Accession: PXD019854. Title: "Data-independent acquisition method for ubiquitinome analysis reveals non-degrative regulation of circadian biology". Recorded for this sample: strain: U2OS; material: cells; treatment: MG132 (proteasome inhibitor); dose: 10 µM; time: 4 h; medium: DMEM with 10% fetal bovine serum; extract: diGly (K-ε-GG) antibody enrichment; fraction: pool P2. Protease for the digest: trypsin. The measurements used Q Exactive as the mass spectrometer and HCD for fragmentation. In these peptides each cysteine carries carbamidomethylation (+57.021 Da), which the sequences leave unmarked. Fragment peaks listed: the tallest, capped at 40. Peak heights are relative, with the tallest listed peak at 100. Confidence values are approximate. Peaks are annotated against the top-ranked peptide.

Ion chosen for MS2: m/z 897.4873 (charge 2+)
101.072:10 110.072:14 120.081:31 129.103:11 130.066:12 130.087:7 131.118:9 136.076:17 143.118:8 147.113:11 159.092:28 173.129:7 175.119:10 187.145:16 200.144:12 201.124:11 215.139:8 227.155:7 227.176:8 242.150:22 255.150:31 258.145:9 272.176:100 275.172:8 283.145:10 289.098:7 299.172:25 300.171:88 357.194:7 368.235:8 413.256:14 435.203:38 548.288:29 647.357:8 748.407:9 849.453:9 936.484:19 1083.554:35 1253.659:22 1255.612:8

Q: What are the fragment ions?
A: 147.113 (y1) | 275.172 (y2) | 435.203 (y3) | 548.288 (y4) | 647.357 (y5) | 748.407 (y6) | 849.453 (y7) | 936.484 (y8) | 1083.554 (y9) | 1253.659 (y11) | 300.171 (b2) | 413.256 (b3) | 129.103 (y1-H2O) | 130.087 (y1-NH3) | 258.145 (y2-NH3) | 272.176 (a2) | 173.129 (int. TV-CO) | 201.124 (int. TV) | 227.176 (int. LL) | 242.150 (int. LQ) | 289.098 (int. CQ) | 299.172 (int. LQG) | 101.072 (immonium Q) | 120.081 (immonium F) | 159.092 (immonium W)

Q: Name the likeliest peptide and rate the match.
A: WLLQGIFSTTVLCQK
Certainty: firm, 99%
Other candidates: none found

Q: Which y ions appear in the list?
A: y1, y2, y3, y4, y5, y6, y7, y8, y9 and y11.

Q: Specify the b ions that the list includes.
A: b2 and b3.